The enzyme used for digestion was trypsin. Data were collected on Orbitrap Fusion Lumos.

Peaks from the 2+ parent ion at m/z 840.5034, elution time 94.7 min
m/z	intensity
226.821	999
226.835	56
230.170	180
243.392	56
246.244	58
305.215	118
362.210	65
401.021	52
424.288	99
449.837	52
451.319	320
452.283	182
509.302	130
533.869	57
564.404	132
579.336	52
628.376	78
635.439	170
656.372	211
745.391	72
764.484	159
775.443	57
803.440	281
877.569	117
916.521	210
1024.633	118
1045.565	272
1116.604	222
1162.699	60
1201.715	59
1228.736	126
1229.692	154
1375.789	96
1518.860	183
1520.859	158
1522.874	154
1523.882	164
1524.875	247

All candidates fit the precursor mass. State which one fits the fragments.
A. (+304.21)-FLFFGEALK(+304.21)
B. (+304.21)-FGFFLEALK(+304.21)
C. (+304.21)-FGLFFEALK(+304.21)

It is B, (+304.21)-FGFFLEALK(+304.21).

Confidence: 99%
Assignments:
451.32  y1
564.40  y2
635.44  y3
764.48  y4
877.57  y5
1024.63  y6
1228.74  y8
452.28  b1
509.30  b2
656.37  b3
803.44  b4
916.52  b5
1045.57  b6
1116.60  b7
1229.69  b8
424.29  a1
628.38  a3
775.44  a4
305.22  intact tag